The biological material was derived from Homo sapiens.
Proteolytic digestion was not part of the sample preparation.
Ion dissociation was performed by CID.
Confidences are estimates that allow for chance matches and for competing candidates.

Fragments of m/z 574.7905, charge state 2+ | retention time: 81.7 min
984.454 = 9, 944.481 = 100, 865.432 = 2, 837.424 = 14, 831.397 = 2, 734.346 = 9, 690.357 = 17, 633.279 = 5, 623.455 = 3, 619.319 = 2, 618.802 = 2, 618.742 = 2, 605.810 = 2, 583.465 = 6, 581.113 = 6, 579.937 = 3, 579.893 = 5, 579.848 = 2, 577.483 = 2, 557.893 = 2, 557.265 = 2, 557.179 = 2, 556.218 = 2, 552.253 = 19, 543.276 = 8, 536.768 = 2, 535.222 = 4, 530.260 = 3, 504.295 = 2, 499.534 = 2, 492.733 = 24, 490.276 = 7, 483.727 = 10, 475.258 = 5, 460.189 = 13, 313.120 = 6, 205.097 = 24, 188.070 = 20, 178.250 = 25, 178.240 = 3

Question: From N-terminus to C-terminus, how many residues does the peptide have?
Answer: 9 residues long.

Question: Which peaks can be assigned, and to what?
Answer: 205.097 y1, 530.260 y4, 504.295 b4, 619.319 b5, 734.346 b6, 831.397 b7, 944.481 b8

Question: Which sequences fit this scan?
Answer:
1. RSFLDDPIW: 99%
Likely also present: RTADFVFM[Oxidation]F (2+, m/z 575.27): 313.120 y2, 460.189 y3, 690.357 b6, 837.424 b7, 984.454 b8